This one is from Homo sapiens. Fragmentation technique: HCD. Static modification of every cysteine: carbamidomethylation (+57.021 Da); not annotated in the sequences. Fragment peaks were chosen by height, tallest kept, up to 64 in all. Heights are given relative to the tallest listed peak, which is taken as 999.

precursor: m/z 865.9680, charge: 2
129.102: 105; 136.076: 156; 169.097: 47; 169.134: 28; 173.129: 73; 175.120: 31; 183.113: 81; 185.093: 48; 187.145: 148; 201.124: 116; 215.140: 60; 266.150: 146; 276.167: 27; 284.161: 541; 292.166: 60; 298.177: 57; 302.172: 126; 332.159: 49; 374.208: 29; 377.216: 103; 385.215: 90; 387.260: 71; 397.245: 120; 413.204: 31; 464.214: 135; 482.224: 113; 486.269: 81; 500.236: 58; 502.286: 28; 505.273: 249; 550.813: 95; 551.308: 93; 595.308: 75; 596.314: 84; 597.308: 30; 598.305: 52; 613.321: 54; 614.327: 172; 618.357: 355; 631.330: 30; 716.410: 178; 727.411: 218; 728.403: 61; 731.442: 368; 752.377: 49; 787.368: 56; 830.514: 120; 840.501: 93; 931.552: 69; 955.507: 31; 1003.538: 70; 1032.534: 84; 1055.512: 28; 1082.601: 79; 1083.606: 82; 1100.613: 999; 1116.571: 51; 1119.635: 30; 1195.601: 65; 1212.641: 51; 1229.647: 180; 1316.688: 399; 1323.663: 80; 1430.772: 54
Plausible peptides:
#1 VTTISEPYIIQTHTK 99%
Modifications: none | Theoretical neutral mass: 1729.9251 Da | Bond coverage: 9 of 14 | Protein: Leucine-rich repeat-containing protein 4 (LRRC4, Q9HBW1) | Protein's organism: Homo sapiens | Observed mass: 1729.921 Da | Stretches of unproven order: V1-T2, P7-Y8, T12-K15
Identified fragments: y1-H2O = 129.102; imm. Y = 136.076; a2 = 173.129; b2-H2O = 183.113; int(TI-CO) = 187.145; b2 = 201.124; int(TI) = 215.140; b3-H2O = 284.161; b3 = 302.172; int(PYI) = 374.208; b4-H2O = 397.245; y4 = 486.269; b5 = 502.286; y9(2+) = 550.813; y5-H2O = 596.314; b6-H2O = 613.321; y5 = 614.327; b6 = 631.330; y6 = 727.411; y7 = 840.501; y9-H2O = 1082.601; y9-H2O+i = 1083.606; y9 = 1100.613; y10 = 1229.647; y11 = 1316.688